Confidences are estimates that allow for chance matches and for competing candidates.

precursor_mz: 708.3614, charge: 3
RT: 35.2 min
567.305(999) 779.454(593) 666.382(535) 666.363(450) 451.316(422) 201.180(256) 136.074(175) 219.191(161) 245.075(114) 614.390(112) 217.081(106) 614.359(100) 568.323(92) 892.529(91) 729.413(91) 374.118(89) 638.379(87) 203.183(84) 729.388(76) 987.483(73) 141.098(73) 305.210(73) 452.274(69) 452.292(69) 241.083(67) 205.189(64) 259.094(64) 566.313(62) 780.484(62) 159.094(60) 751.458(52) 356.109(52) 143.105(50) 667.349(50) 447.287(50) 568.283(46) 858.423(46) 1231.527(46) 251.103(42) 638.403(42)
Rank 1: [iTRAQ8plex]-FDVLINEEEDYK[iTRAQ8plex] with an M+1 precursor - 60% or [iTRAQ8plex]-FDVLIN[Deamidated]EEEDYK[iTRAQ8plex] - 30%
A deamidated peptide is hard to tell from a heavier isotope of the unmodified one.
Measured neutral mass: 2122.062 Da (M+1 peak)
Peak labels for the leading candidate: 136.074 = imm Y | 217.081 = int ED-CO | 245.075 = int ED | 305.210 = whole tag | 356.109 = int EED-H2O | 374.118 = int EED | 451.316 = y1 | 452.274 = b1 | 567.305 = b2 | 614.390 = y2 | 638.379 = a3 | 666.382 = b3 | 729.413 = y3 | 751.458 = a4 | 779.454 = b4 | 892.529 = b5 | 987.483 = y5

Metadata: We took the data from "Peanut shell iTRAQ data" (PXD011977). The sample originates from Arachis hypogaea. Recorded for this sample: run type: fraction series; material: shell; extract: high-pH reversed-phase peptide fraction; itraq channels: mixed treatment conditions. The proteins were cleaved with trypsin. The peptides were measured on TripleTOF 5600.